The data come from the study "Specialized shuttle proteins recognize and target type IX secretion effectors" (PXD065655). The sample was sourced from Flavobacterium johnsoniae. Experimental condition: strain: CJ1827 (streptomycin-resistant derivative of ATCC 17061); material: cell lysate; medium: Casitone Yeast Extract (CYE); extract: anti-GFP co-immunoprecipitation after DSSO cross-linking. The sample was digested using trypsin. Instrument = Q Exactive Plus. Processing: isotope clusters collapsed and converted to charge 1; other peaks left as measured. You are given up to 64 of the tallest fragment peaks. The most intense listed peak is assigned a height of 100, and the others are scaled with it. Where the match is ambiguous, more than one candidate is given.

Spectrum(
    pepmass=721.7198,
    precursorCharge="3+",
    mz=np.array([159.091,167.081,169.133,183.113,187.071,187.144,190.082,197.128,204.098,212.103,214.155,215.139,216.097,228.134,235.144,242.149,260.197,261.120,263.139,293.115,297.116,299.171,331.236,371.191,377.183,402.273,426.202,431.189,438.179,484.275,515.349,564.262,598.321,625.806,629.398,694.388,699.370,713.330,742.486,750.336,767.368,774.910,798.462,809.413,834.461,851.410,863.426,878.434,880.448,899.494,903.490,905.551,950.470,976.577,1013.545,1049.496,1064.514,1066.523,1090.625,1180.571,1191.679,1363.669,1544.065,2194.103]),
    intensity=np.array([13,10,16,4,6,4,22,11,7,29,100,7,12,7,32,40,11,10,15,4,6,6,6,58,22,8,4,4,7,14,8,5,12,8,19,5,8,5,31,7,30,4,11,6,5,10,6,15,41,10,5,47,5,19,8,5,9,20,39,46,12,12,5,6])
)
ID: (+57.02)-AIEINPNYTNAYLNLAALK [0.75] / something else [0.25]
Measured neutral mass: 2162.138 Da
Assigned peaks:
* 212.103 = internal-NP
* 214.155 = a(2)
* 216.097 = internal-TN
* 228.134 = internal-IN
* 242.149 = b(2)
* 260.197 = y(2)
* 299.171 = internal-NLA
* 331.236 = y(3)
* 371.191 = b(3)
* 402.273 = y(4)
* 484.275 = b(4)
* 515.349 = y(5)
* 598.321 = b(5)
* 629.398 = y(6)
* 742.486 = y(7)
* 774.910 = y(14)-NH3++
* 809.413 = b(7)
* 905.551 = y(8)
* 976.577 = y(9)
* 1090.625 = y(10)
* 1191.679 = y(11)